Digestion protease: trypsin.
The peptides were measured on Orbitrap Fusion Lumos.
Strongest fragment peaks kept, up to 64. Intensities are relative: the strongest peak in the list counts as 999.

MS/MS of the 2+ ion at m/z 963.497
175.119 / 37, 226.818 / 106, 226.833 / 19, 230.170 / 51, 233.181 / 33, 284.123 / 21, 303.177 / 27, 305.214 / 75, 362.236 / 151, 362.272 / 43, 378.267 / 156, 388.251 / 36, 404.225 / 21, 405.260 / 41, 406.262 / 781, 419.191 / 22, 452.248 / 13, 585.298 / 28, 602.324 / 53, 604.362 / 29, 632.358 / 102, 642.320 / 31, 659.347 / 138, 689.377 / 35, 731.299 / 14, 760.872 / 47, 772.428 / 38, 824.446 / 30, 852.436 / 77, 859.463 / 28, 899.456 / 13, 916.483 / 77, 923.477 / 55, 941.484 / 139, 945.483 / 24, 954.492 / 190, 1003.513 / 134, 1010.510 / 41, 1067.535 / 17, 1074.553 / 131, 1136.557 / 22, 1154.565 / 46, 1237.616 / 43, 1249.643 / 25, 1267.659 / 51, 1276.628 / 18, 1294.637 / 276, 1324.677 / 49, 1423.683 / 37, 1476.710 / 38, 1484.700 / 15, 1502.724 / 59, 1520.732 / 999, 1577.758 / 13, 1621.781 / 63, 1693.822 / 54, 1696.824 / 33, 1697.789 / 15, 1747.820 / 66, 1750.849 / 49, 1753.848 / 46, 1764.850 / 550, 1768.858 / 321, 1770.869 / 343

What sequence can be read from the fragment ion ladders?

The precursor ion at m/z 963.497 carries charge 2+, so its neutral mass is 1924.979 Da.

Starting from water plus a proton (19.018), the y series reads from the C-terminus:
y1 175.119: +156.101 = R
y? 303.177: +128.058 = tentatively Q, or A + G, order unknown
y? 404.225: +101.048 = T
y? 602.324: +198.099 = tentatively P + T, order unknown
y? 659.347: +57.023 = G
y? 772.428: +113.081 = L/I
y? 859.463: +87.035 = S
y? 916.483: +57.020 = G
y? 1003.513: +87.030 = S
y? 1074.553: +71.040 = A
y? 1237.616: +163.063 = Y
y? 1294.637: +57.021 = G
y? 1423.683: +129.046 = E
y? 1520.732: +97.049 = P
How far from the last y ion to MH+? 405.25 = T with the terminal +304.21

b series, N-terminal end first, starting from the mass of a proton (1.007):
b1 406.262: +405.255 = T with the terminal +304.21
b3 632.358: +226.096 = tentatively E + P, order unknown
b4 689.377: +57.019 = G
b5 852.436: +163.059 = Y
b6 923.477: +71.041 = A
b7 1010.510: +87.033 = S
b8 1067.535: +57.025 = G
b9 1154.565: +87.030 = S
b10 1267.659: +113.094 = L/I
b11 1324.677: +57.018 = G

From these steps alone: (+304.21)-TPEGYASGSLG<gap 198.099>T<gap 128.058>R. Mass does not tell L from I, so L stands for either.

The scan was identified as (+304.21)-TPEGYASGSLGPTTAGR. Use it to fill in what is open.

198.099 = PT (calculated 198.100)
128.058 = AG (calculated 128.059)
Calculated mass 1924.982 Da; observed 1924.979 Da.

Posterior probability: 99%
Fragment matches: 175.12: y1, 284.12: internal PEG, 303.18: y3, 305.21: whole tag, 378.27: a1, 404.23: y4, 406.26: b1, 585.30: y6-NH3, 602.32: y6, 604.36: a3, 632.36: b3, 642.32: y7-NH3, 659.35: y7, 689.38: b4, 760.87: y16++, 772.43: y8, 824.45: a5, 852.44: b5, 859.46: y9, 899.46: y10-NH3, 916.48: y10, 923.48: b6, 954.49: precursor-H2O++, 1003.51: y11, 1010.51: b7, 1067.54: b8, 1074.55: y12, 1136.56: b9-H2O, 1154.57: b9, 1237.62: y13, 1249.64: b10-H2O, 1267.66: b10, 1276.63: y14-H2O, 1294.64: y14, 1324.68: b11, 1423.68: y15, 1502.72: y16-H2O, 1520.73: y16